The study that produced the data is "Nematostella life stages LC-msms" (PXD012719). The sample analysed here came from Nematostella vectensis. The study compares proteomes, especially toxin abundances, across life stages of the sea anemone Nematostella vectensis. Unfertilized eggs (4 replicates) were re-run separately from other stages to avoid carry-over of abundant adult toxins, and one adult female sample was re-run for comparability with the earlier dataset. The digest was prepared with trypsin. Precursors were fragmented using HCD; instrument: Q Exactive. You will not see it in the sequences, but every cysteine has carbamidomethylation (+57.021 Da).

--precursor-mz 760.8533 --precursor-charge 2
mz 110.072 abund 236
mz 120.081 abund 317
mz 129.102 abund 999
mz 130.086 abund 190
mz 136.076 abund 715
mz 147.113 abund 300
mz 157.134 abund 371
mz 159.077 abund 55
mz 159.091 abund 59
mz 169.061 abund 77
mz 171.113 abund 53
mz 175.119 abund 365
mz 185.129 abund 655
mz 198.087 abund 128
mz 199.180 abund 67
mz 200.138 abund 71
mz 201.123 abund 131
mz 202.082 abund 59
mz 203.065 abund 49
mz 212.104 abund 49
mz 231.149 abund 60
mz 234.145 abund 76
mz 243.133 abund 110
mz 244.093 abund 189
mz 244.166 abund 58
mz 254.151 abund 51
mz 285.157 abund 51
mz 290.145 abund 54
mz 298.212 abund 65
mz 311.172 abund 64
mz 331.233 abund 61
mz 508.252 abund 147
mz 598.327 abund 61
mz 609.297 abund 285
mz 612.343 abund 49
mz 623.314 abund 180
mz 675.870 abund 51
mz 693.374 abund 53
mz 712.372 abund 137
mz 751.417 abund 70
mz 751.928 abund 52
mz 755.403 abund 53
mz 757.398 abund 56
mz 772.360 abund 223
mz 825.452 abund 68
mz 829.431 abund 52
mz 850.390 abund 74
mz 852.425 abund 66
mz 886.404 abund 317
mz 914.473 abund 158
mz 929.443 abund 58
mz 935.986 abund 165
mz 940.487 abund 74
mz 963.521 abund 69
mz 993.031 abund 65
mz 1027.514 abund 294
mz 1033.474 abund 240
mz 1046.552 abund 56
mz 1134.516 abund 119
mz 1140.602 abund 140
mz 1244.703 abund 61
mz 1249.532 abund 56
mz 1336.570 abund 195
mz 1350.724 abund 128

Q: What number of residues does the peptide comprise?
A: 13 residues long.

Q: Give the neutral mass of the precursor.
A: 1519.692 Da [(m/z − 1.00728) × 2].

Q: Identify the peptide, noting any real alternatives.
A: LASDTFNYTAFDR (prob. 0.99)

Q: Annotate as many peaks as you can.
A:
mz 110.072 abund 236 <?>
mz 120.081 abund 317 <imm(F)>
mz 129.102 abund 999 <?>
mz 130.086 abund 190 <?>
mz 136.076 abund 715 <imm(Y)>
mz 147.113 abund 300 <?>
mz 157.134 abund 371 <a2>
mz 159.077 abund 55 <internal AS>
mz 159.091 abund 59 <?>
mz 169.061 abund 77 <?>
mz 171.113 abund 53 <?>
mz 175.119 abund 365 <y1>
mz 185.129 abund 655 <b2>
mz 198.087 abund 128 <?>
mz 199.180 abund 67 <?>
mz 200.138 abund 71 <?>
mz 201.123 abund 131 <?>
mz 202.082 abund 59 <?>
mz 203.065 abund 49 <internal SD>
mz 212.104 abund 49 <?>
mz 231.149 abund 60 <?>
mz 234.145 abund 76 <?>
mz 243.133 abund 110 <?>
mz 244.093 abund 189 <?>
mz 244.166 abund 58 <a3>
mz 254.151 abund 51 <b3-H2O>
mz 285.157 abund 51 <?>
mz 290.145 abund 54 <y2>
mz 298.212 abund 65 <?>
mz 311.172 abund 64 <?>
mz 331.233 abund 61 <?>
mz 508.252 abund 147 <y4>
mz 598.327 abund 61 <?>
mz 609.297 abund 285 <y5>
mz 612.343 abund 49 <?>
mz 623.314 abund 180 <?>
mz 675.870 abund 51 <?>
mz 693.374 abund 53 <?>
mz 712.372 abund 137 <?>
mz 751.417 abund 70 <?>
mz 751.928 abund 52 <?>
mz 755.403 abund 53 <?>
mz 757.398 abund 56 <?>
mz 772.360 abund 223 <y6>
mz 825.452 abund 68 <?>
mz 829.431 abund 52 <?>
mz 850.390 abund 74 <?>
mz 852.425 abund 66 <?>
mz 886.404 abund 317 <y7>
mz 914.473 abund 158 <?>
mz 929.443 abund 58 <?>
mz 935.986 abund 165 <?>
mz 940.487 abund 74 <?>
mz 963.521 abund 69 <?>
mz 993.031 abund 65 <?>
mz 1027.514 abund 294 <?>
mz 1033.474 abund 240 <y8>
mz 1046.552 abund 56 <?>
mz 1134.516 abund 119 <y9>
mz 1140.602 abund 140 <?>
mz 1244.703 abund 61 <?>
mz 1249.532 abund 56 <y10>
mz 1336.570 abund 195 <y11>
mz 1350.724 abund 128 <?>